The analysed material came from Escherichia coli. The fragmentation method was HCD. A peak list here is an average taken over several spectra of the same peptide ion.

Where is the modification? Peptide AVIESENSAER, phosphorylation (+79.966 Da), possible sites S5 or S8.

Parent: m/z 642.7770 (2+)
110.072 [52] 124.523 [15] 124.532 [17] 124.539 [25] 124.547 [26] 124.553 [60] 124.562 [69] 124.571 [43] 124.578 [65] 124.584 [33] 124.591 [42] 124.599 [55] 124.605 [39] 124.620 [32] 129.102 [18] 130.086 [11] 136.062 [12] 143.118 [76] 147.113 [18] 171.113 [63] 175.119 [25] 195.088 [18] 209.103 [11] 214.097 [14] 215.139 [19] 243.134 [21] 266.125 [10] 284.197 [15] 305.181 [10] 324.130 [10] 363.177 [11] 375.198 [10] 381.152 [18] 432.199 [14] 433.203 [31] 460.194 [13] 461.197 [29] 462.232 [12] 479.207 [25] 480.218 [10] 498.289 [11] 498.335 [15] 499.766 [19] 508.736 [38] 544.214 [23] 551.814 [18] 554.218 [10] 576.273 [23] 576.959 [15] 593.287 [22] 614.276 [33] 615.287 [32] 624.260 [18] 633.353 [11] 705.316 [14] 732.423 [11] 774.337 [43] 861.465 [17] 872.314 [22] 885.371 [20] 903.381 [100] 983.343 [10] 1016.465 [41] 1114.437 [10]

y4 at 462.232, y5 at 576.273 and y6 at 705.316 can be matched with the modification on S5, but not with it on S8. Position of the modification: S5. Written out: AVIES(+79.97)ENSAER.

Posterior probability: 0.99
Fragment ions: y1 at 175.119, y3 at 375.198, y4 at 462.232, y5 at 576.273, y6 at 705.316, y7 at 872.314, y9 at 1114.437, b2 at 171.113, b3 at 284.197, y7-98 at 774.337, y8-98 at 903.381, y8-18 at 983.343, y9-98 at 1016.465, y9-98^2+ at 508.736, a2 at 143.118